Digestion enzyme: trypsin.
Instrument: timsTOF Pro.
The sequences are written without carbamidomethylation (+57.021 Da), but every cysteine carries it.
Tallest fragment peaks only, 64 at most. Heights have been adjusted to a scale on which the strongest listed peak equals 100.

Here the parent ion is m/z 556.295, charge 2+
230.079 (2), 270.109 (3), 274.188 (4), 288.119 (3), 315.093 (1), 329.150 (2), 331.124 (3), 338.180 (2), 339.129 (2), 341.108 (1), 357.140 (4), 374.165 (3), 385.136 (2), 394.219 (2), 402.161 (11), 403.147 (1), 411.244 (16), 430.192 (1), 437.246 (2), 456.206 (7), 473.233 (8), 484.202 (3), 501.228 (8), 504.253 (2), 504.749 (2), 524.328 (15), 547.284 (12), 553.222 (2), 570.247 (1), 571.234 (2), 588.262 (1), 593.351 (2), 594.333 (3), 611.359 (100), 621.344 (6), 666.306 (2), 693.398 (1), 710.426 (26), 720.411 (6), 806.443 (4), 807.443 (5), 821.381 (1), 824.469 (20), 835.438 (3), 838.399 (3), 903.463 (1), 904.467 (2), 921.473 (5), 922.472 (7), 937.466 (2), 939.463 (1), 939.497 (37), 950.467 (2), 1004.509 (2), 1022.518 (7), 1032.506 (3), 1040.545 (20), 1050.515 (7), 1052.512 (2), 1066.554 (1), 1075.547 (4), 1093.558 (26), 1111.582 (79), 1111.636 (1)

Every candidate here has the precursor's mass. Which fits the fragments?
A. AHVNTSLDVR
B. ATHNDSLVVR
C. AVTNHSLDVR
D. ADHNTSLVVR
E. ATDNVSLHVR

E, sequence ATDNVSLHVR.

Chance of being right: 99%
Assigned peaks: 270.11 = b3-H2O, 274.19 = y2, 288.12 = b3, 331.12 = int. TDN, 338.18 = int. SLH, 374.17 = a4, 385.14 = b4-NH3, 394.22 = y3-NH3, 402.16 = b4, 411.24 = y3, 430.19 = int. TDNV, 437.25 = int. VSLH, 473.23 = a5, 484.20 = b5-NH3, 501.23 = b5, 524.33 = y4, 547.28 = precursor-H2O++, 570.25 = b6-H2O, 571.23 = b6-NH3, 588.26 = b6, 593.35 = y5-H2O, 594.33 = y5-NH3, 611.36 = y5, 693.40 = y6-NH3, 710.43 = y6, 807.44 = y7-NH3, 821.38 = b8-NH3, 824.47 = y7, 838.40 = b8, 922.47 = y8-NH3, 937.47 = b9, 939.50 = y8, 1040.55 = y9, 1111.58 = precursor